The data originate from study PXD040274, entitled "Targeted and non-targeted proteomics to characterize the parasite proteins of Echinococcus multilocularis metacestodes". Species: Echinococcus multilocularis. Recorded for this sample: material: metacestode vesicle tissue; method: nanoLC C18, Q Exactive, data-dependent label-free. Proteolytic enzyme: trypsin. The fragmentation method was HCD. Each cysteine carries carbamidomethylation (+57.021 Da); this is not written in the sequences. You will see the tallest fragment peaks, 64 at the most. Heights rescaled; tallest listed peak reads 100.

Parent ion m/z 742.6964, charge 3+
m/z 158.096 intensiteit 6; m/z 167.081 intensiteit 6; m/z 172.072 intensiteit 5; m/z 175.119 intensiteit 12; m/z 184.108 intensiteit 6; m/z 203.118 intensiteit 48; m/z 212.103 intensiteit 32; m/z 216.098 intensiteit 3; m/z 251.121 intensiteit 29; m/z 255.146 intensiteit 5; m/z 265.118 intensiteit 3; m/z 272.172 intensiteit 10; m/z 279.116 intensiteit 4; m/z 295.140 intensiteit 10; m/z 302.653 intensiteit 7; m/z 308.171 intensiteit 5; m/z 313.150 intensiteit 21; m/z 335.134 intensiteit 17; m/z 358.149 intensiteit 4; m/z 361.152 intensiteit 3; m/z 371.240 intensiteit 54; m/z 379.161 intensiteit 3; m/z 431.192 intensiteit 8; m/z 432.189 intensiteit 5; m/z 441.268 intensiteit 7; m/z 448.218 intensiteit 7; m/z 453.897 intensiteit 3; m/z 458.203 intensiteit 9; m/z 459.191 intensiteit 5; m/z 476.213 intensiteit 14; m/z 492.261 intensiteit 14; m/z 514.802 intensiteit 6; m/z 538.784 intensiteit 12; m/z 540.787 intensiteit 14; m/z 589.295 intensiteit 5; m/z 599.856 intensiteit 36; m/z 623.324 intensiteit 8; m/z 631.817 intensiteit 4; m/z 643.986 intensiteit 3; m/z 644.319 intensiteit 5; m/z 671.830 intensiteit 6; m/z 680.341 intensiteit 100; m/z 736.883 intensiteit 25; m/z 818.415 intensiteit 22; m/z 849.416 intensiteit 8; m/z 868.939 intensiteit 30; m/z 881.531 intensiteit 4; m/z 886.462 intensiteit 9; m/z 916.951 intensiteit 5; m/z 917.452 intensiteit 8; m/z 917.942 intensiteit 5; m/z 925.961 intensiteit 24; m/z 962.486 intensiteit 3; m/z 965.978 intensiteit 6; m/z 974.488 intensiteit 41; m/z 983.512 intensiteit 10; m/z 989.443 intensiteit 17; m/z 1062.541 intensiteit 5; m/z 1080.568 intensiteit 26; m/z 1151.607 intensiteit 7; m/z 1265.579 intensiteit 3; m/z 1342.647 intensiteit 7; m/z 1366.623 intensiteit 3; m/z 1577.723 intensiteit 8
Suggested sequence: FMPNTYIPGEARPEHDVPR
Reliability: confident, 99%
Modifications: none; Molecular formula: C99H148N28O29S; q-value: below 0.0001; Source protein: Purine nucleoside phosphorylase (A0A068Y2N0); Measured neutral mass: 2225.067 Da; Order not shown by the fragments: F1-M2, G9-E10, A11-R12, P13-E14, H15-D16
Ion assignments:
175.119	y1
184.108	int PN-28
212.103	int PN
216.098	int NT
251.121	a2
255.146	y2-17
265.118	int TY
272.172	y2
279.116	b2
295.140	int PNT-18
313.150	int PNT
361.152	int NTY-18
371.240	y3
379.161	int NTY
476.213	int PNTY
538.784	y9^2
589.295	int PNTYI
623.324	y5
631.817	y11^2
671.830	y12-17^2
680.341	y12^2
736.883	y13^2
818.415	y14^2
849.416	y7
868.939	y15^2
916.951	y16-18^2
917.452	y16-17^2
925.961	y16^2
965.978	y17-17^2
974.488	y17^2
1342.647	y12-17